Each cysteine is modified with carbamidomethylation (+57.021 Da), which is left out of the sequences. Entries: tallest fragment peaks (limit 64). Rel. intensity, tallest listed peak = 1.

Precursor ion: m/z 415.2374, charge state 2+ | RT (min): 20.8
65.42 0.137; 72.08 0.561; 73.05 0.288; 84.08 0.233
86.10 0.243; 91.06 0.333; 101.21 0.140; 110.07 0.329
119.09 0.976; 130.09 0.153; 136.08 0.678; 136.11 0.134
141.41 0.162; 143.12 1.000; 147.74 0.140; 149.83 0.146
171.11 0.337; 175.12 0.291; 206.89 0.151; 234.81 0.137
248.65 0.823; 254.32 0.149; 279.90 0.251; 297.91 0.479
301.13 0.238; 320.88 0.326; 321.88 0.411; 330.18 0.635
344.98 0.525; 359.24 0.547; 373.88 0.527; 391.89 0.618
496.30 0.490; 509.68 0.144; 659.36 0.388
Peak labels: {"y1 +R": 175.12, "y3 +AI": 359.24, "y4 +H": 496.30, "y4(2+)": 248.65, "y5 +Y": 659.36, "y5(2+)": 330.18, "b2 +AV": 171.11, "a2": 143.12, "int. YH": 301.13, "immonium V": 72.08, "immonium L/I": 86.10, "immonium H": 110.07, "immonium Y": 136.08}
ID: AVYHAIR
Match confidence: secure
Precursor error: -0.5 ppm
Intensity explained: 50%
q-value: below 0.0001
From protein: Phosphate acyltransferase (plsX, A0ABM5LW59)
Taxon: Bacillus atrophaeus

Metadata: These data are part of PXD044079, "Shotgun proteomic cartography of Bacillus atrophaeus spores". The biological source of the sample is Bacillus atrophaeus ATCC 9372. Conditions of this sample: strain: ATCC 9372; material: spores; extract: SDS-PAGE single band, trypsin digest. Digestion enzyme: trypsin. MS used: Q Exactive HF.